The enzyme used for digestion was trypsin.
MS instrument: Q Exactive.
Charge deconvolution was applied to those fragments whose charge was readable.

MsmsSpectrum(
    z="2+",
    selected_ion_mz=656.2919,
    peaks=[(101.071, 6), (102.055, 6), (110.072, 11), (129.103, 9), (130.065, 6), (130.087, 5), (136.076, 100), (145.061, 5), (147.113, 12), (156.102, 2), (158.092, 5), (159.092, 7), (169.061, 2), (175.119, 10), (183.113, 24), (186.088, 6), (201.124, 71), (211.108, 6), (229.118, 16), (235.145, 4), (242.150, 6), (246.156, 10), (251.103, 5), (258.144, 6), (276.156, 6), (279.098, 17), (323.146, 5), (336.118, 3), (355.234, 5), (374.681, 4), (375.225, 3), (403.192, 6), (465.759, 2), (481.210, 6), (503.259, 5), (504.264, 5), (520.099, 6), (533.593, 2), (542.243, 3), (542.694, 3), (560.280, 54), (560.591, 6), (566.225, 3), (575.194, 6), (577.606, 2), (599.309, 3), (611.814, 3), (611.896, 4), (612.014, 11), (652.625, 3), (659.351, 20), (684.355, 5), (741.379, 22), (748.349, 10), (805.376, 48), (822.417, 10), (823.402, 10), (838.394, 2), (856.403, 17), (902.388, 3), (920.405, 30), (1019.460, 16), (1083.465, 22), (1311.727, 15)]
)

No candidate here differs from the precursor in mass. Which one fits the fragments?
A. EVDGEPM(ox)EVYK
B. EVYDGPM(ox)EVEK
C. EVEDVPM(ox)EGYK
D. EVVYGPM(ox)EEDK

B = EVYDGPM(ox)EVEK. Matching the b and y ions to the spectrum gives 4 for A, 12 for B, 4 for C and 4 for D.

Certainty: 99%
Interpreted peaks: imm(Y) = 136.076; a_2 = 201.124; y_7 = 805.376; y_8 = 920.405; y_7-64 = 741.379; y_9 = 1083.465; y_8-64 = 856.403; internal YD = 279.098; b_2 = 229.118; y_1 = 147.113; y_6 = 748.349; y_1-18 = 129.103; y_2-18 = 258.144; b_2-18 = 211.108; y_2 = 276.156; y_7^2+ = 403.192; a_1 = 102.055; y_4 = 504.264; internal YD-28 = 251.103; y_1-17 = 130.087; y_6-64 = 684.355; y_6^2+ = 374.681; y_3 = 375.225; y_8-18 = 902.388; y_9^2+ = 542.243; internal YDG = 336.118